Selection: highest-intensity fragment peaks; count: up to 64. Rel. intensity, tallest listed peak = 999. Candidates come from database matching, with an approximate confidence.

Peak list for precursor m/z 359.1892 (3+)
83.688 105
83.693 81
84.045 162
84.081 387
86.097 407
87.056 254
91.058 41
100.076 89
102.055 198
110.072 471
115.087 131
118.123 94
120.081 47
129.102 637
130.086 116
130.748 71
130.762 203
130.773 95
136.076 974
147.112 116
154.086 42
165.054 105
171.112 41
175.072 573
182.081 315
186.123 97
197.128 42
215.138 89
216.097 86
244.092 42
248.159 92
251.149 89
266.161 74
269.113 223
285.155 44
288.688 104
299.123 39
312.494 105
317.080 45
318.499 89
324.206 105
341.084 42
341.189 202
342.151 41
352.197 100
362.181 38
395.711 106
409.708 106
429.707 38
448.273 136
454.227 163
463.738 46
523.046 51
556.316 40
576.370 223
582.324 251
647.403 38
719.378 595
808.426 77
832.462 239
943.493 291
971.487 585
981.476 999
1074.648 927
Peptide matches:
- NEIHKGKSY	99%
Chemical formula: C47H74N14O15
Calculated mass: 1074.5458 Da
Precursor error: -0.0 ppm
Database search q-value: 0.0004
Protein's organism: Homo sapiens
Peak labels: 182.081 -> y1, 269.113 -> y2, 454.227 -> y4, 582.324 -> y5, 719.378 -> y6, 832.462 -> y7, 244.092 -> b2, 943.493 -> y8-H2O, 395.711 -> b7-NH3^2+, 87.056 -> a1, 216.097 -> a2, 84.045 -> E-H2O immonium, 84.081 -> K-NH3 immonium, 86.097 -> L/I immonium, 102.055 -> E immonium, 110.072 -> H immonium, 136.076 -> Y immonium

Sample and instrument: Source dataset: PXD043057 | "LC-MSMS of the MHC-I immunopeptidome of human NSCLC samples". The sample analysed here came from Homo sapiens. Conditions of this sample: material: lung tumor tissue; clinical group: non-small cell lung carcinoma; extract: MHC class I immunoprecipitation (W6/32), eluted peptides. The workflow contained no protease digestion step. Acquired on orbitrap.